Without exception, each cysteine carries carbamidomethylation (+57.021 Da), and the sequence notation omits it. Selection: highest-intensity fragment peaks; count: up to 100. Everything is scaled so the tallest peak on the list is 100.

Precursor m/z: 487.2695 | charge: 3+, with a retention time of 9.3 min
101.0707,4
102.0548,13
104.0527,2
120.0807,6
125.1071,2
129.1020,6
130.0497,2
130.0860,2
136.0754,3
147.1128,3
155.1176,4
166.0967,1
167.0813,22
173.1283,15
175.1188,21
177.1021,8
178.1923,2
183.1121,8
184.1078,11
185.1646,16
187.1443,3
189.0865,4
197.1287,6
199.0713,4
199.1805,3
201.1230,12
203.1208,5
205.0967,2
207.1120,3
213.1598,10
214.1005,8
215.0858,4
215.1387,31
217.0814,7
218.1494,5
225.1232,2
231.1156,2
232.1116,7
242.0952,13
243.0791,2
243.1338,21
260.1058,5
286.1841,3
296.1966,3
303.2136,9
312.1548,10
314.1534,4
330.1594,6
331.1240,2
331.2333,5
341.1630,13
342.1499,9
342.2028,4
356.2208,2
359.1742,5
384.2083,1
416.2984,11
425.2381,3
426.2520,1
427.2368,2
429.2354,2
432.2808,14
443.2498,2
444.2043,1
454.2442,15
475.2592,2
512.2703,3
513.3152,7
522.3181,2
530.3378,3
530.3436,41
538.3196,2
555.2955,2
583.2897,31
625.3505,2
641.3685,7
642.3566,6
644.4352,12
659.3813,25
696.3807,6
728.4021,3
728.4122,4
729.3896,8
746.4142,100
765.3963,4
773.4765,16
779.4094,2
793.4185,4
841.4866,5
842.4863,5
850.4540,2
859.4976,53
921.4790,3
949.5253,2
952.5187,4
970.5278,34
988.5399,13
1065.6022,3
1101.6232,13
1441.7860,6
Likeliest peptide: QMVLELSENLKR, very strong
Modified residues: none
Error: +0.2 ppm
Share of listed intensity explained: 73%
Cleavages seen: 10 of 11
Neutral mass: 1458.787 Da
Residues whose order the peaks leave open: Q1-M2
Fragment annotation: {"101.0707": "a1", "102.0548": "imm(E)", "104.0527": "imm(M)", "173.1283": "LS-CO internal", "175.1188": "y1", "183.1121": "LS-H2O internal", "185.1646": "VL-CO internal", "189.0865": "SE-CO internal", "199.0713": "SE-H2O internal", "201.1230": "LS internal", "203.1208": "MV-CO internal", "213.1598": "VL internal", "215.1387": "LE-CO internal", "217.0814": "SE internal", "225.1232": "LE-H2O internal", "231.1156": "MV internal", "232.1116": "a2", "242.0952": "b2-H2O", "243.0791": "b2-NH3", "243.1338": "LE internal", "260.1058": "b2", "286.1841": "y2-NH3", "303.2136": "y2", "331.1240": "SEN internal", "341.1630": "b3-H2O", "342.1499": "b3-NH3", "342.2028": "VLE internal", "359.1742": "b3", "416.2984": "y3", "443.2498": "LELS internal", "454.2442": "b4-H2O", "513.3152": "y4-NH3", "530.3436": "y4", "583.2897": "b5-H2O", "641.3685": "y5-H2O", "642.3566": "y5-NH3", "659.3813": "y5", "696.3807": "b6-H2O", "728.4021": "y6-H2O", "729.3896": "y6-NH3", "746.4142": "y6", "841.4866": "y7-H2O", "842.4863": "y7-H2O isotope", "859.4976": "y7", "970.5278": "y8-H2O", "988.5399": "y8", "1101.6232": "y9"}

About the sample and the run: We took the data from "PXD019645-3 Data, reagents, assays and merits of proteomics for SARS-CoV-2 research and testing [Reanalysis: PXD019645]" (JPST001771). Cell lysates digested, peptides fractionated into many fractions (possibly stable isotope labelled), analysed by LC-MS/MS on an Orbitrap Fusion Lumos; reanalysed with MaxQuant. Sample conditions: material: cells. Protein cleavage by trypsin. The measurements were made on Orbitrap Fusion Lumos.